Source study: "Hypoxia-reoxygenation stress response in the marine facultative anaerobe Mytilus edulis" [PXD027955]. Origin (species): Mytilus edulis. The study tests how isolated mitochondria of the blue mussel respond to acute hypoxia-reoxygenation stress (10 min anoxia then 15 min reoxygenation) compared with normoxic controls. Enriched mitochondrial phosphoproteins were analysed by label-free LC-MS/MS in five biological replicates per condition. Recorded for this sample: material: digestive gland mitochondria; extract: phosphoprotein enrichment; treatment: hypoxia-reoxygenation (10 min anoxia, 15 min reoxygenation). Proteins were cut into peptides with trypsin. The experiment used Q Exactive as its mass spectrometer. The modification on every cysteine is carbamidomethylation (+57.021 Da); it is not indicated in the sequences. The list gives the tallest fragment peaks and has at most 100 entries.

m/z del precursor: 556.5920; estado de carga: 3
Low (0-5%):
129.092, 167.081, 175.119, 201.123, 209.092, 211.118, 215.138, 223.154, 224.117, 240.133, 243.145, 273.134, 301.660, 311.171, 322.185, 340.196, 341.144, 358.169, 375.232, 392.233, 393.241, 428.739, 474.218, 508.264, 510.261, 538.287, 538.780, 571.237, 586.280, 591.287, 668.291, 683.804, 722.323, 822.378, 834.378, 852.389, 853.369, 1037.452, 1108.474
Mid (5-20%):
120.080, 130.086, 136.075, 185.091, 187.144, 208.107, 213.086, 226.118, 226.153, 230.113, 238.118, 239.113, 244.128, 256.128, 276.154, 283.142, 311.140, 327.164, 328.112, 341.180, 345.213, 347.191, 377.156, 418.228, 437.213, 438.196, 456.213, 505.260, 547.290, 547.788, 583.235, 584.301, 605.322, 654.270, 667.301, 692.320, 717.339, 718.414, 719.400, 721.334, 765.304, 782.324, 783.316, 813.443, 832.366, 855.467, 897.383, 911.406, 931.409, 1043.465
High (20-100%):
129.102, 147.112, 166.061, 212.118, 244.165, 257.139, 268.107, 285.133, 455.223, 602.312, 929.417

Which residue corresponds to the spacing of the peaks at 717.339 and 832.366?
The residue mass of aspartate (D) is 115.027, which matches the gap of 115.027.

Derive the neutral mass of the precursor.
Evaluating 3 × (m/z − 1.00728) gives 1666.754 Da.

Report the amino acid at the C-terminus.
Lysine, symbol K.

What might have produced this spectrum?
FHPDKNPDDPSAAEK, 0.99

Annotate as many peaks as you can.
y1 +K: 147.112
y2 +E: 276.154
y3 +A: 347.191
y4 +A: 418.228
y5 +S: 505.260
y6 +P: 602.312
y6++: 301.660
y7 +D: 717.339
y8 +D: 832.366
y9 +P: 929.417
y10 +N: 1043.465
y11++ +K: 586.280
y13++ +PD: 692.320
b2 +FH: 285.133
y1-H2O: 129.102
y1-NH3: 130.086
y5-H2O++: 244.128
y6-H2O: 584.301
y9-H2O: 911.406
y13-NH3++: 683.804
b6-H2O: 721.334
b6-NH3: 722.323
a2: 257.139
prec++: 834.378
int PS-H2O: 167.081
int PS: 185.091
int PD: 213.086
int SAA: 230.113
int PSA-H2O: 238.118
int KN: 243.145
int PSA: 256.128
int PSAA: 327.164
int PDD: 328.112
int KNP: 340.196
int PDK: 341.180
int DKN: 358.169
int PDKN: 455.223
int PDDPSA: 583.235
int PDKNPD: 667.301
immonium F: 120.080

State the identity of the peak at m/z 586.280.
The annotation at m/z 586.280 is y11++, which stands for the last 11 residues (KNPDDPSAAEK), charge 2+.